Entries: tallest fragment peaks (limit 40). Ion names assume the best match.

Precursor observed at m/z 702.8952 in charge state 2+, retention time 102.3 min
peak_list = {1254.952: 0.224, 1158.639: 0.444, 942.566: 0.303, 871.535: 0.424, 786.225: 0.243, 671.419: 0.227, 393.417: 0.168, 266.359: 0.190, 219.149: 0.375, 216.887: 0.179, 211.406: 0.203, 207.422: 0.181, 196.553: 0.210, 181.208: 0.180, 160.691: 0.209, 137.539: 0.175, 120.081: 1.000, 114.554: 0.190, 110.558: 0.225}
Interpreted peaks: y(6) at 671.419, y(8) at 871.535, y(9) at 942.566, y(11) at 1158.639, a(2) at 219.149, imm(F) at 120.081
Ranking:
- VFSEASLNLVAVR, 90%
Mods: none | Elemental formula: C63H105N17O19 | Calculated monoisotopic mass: 1403.7773 Da | Bonds covered: 4 of 12 | Source protein: Fatty acid synthase (FASN, A0A671VFH0) | Position in protein: 1393-1405 | Species: Sparus aurata | Observed mass: 1403.776 Da

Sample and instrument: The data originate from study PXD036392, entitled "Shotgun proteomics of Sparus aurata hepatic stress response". Species: Sparus aurata. Experimental condition: material: liver; trial: hypoxia; time: 48 h. Enzyme: trypsin. Instrument: Q Exactive.